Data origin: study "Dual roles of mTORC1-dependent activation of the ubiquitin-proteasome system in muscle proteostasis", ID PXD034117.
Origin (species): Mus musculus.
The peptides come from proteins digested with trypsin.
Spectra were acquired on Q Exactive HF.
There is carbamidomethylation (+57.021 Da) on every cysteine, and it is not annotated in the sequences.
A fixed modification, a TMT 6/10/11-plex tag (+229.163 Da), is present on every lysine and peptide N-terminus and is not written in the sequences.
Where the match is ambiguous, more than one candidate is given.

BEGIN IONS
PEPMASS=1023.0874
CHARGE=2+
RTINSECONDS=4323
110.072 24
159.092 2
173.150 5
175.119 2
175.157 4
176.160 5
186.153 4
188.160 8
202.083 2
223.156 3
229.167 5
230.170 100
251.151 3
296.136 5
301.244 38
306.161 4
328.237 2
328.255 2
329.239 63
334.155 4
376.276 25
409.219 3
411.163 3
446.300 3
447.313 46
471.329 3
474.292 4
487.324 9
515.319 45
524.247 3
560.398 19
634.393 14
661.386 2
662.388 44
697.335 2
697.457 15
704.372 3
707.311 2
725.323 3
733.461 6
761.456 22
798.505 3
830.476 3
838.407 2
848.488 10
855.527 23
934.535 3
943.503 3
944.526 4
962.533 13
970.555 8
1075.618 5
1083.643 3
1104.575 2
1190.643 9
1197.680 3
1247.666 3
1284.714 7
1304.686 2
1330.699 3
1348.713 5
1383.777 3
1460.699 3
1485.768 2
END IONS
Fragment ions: y1+ 376.28, y2+ 447.31, y3+ 560.40, y4+ 697.46, y5+ 798.51, y6+ 855.53, y7+ 970.56, y8+ 1083.64, y9+ 1197.68, y10+ 1284.71, y11+ 1383.78, b1+ 329.24, b2+ 515.32, b3+ 662.39, b4+ 761.46, b5+ 848.49, b6+ 962.53, b7+ 1075.62, b8+ 1190.64, b9+ 1247.67, b10+ 1348.71, b11+ 1485.77, b5-H2O+ 830.48, b6-H2O+ 944.53, b10-H2O+ 1330.70, a1+ 301.24, a2+ 487.32, a3+ 634.39, a4+ 733.46, a6+ 934.54, SN internal 202.08, HI-CO internal 223.16, HI internal 251.15, GTH internal 296.14, WF-CO internal 306.16, WF internal 334.16, GTHI internal 409.22, DGTH internal 411.16, imm(H) 110.07, imm(W) 159.09, whole tag 230.17
Proposed peptides:
1. VWFVSNIDGTHIAK (prob. 99%)
Modifications: only the fixed ones | Calculated monoisotopic mass: 2044.1511 Da | Precursor error: +4.5 ppm | Share of listed intensity explained: 89% | Bond coverage: 13 of 13 | Residues whose order the peaks leave open: none